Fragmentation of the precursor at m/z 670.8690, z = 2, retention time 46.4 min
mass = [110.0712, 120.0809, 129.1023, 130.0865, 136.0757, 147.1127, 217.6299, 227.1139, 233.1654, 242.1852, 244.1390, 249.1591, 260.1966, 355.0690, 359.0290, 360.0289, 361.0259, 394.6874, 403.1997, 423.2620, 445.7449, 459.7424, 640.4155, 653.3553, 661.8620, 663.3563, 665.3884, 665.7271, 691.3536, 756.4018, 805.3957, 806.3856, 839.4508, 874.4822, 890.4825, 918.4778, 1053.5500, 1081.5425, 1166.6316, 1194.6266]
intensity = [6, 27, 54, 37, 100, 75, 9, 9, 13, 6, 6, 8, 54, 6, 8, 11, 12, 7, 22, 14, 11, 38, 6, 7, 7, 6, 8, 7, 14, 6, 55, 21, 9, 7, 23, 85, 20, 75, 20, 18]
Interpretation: SRYQGVNLYIK
How sure: 99%
PTMs: none | Chemical formula: C61H97N17O17 | Calculated monoisotopic mass: 1339.7248 Da | Precursor error: -1.0 ppm | Share of listed intensity explained: 81% | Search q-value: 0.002 | Protein match: Polyadenylate-binding protein (Pabpc4, Q6PHQ9) | Residues: 289-299 | Species: Mus musculus | Observed mass: 1339.723 Da | Peptide ends: one end was not made by the enzyme
What each peak is:
129.1023,y1-18
130.0865,y1-17
136.0757,Imm-Y
147.1127,y1
227.1139,b2-17
242.1852,y2-18
244.1390,b2
260.1966,y2
394.6874,b7-17^2
403.1997,b7^2
423.2620,y3
459.7424,b8^2
661.8620,p-18^2
663.3563,a6
691.3536,b6
805.3957,b7
890.4825,a8
918.4778,b8
1053.5500,a9
1081.5425,b9
1166.6316,a10
1194.6266,b10

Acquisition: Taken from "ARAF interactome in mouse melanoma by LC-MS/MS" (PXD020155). The sample material stems from Mus musculus. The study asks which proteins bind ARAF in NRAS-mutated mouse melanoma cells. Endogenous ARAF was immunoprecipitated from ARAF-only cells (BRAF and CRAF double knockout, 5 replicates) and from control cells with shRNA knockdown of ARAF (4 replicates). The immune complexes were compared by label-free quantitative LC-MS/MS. Proteolysis: trypsin. Fragment spectra were generated by HCD and measured on Q Exactive HF-X.